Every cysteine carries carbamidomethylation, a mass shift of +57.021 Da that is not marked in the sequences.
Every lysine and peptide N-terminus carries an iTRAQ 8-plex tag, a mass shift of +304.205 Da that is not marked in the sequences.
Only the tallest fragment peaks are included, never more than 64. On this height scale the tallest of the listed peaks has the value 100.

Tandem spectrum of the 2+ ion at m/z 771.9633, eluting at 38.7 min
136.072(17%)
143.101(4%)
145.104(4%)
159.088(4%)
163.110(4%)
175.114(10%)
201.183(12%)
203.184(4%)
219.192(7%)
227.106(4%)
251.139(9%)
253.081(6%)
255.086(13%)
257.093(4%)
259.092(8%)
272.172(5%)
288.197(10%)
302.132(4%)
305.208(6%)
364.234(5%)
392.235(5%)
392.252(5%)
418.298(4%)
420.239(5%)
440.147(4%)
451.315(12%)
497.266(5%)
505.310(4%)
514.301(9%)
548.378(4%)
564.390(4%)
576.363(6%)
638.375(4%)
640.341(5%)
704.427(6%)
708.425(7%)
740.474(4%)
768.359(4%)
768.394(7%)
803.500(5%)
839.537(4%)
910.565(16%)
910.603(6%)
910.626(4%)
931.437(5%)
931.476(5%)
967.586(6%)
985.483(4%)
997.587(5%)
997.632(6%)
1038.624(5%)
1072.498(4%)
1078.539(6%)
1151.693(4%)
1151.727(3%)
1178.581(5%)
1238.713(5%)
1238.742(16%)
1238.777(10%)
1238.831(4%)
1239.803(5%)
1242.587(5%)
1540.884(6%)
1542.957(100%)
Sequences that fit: {"SIAQVLLPEIR": "99%"}
PTMs: only the fixed ones | Formula: C63[13C]7H123N18[15N]O19 | Calculated mass: 1541.9448 Da | Share of listed intensity explained: 36% | Bond coverage: 6 of 10 | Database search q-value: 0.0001 | Precursor neutral mass: 1541.912 Da | Stretches of unproven order: P8-R11
Ion assignments: 514.301 (y4), 740.474 (y6), 839.537 (y7), 967.586 (y8), 1038.624 (y9), 1151.727 (y10), 392.252 (b1), 576.363 (b3), 704.427 (b4), 803.500 (b5), 497.266 (y4-NH3), 1238.742 (b9-NH3), 548.378 (a3), 1542.957 (p)

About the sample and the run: Sample origin: Arachis hypogaea. Enzyme: trypsin. For these measurements the instrument was TripleTOF 5600.